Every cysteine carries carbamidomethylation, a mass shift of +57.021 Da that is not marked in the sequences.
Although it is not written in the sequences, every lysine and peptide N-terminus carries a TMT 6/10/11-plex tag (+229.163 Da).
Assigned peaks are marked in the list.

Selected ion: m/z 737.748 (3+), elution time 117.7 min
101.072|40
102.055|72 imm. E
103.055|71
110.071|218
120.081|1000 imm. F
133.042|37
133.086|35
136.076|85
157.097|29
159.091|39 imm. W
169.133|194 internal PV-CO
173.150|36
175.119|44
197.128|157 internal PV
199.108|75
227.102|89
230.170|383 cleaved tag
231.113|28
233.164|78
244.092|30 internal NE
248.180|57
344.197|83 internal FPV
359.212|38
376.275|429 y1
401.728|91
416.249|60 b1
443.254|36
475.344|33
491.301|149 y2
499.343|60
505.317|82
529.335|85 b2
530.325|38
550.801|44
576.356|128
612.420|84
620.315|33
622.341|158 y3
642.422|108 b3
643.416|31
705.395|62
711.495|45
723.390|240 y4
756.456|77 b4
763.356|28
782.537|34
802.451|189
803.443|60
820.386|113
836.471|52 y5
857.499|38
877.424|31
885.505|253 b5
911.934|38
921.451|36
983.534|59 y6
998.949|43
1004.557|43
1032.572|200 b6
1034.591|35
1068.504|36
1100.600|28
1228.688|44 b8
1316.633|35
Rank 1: WLLNEFPVFITMDK, 0.99
Chemical formula: C101[13C]8H165N19[15N]2O25S
Theoretical neutral mass: 2210.2215 Da
Cleavages seen: 12 of 13
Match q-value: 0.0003

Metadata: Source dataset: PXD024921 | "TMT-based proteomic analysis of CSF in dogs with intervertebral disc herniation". The sample originates from Canis lupus familiaris. The sample: material: cerebrospinal fluid; multiplexed groups: intervertebral disc herniation and healthy control, with pooled internal standard. Cleaved with trypsin. Instrument of acquisition: Q Exactive Plus.